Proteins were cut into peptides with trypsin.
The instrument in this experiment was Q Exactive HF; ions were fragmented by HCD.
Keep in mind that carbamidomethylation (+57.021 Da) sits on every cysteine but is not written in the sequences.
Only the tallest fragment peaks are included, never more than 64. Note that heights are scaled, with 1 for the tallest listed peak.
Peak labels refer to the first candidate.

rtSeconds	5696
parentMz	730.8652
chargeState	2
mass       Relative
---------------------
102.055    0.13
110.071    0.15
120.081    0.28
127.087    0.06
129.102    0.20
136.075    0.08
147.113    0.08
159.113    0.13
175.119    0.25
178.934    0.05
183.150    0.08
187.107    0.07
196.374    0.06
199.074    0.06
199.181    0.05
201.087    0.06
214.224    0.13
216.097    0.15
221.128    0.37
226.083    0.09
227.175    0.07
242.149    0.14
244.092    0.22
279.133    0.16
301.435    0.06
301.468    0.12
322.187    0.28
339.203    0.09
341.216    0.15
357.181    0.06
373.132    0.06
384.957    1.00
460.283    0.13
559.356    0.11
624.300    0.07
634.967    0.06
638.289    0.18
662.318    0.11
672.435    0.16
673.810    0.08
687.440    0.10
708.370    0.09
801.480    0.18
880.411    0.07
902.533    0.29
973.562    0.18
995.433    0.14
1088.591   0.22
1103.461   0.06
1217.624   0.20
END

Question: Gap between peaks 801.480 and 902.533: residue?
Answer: The interval measures 101.053 and matches threonine (T), residue mass 101.048.

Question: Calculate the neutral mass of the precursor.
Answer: Multiplying (m/z − 1.00728) by 2 gives a neutral mass of 1459.716 Da.

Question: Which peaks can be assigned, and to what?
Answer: y1+ 175.119, y4+ 460.283, y5+ 559.356, y6+ 672.435, y7+ 801.480, y8+ 902.533, y9+ 973.562, y10+ 1088.591, y11+ 1217.624, b2+ 244.092, b3+ 373.132, b2-H2O+ 226.083, a2+ 216.097, Imm-E 102.055

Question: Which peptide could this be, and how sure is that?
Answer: NEEDATELVTLAR, high

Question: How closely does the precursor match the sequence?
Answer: Using the theoretical m/z of 730.8650, one obtains an error of +0.3 ppm.

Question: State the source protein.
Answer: Ubiquitin-like modifier-activating enzyme 1 (UBA1, A0A0B8RZ10), residues 351 to 363.

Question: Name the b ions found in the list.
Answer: b2 and b3.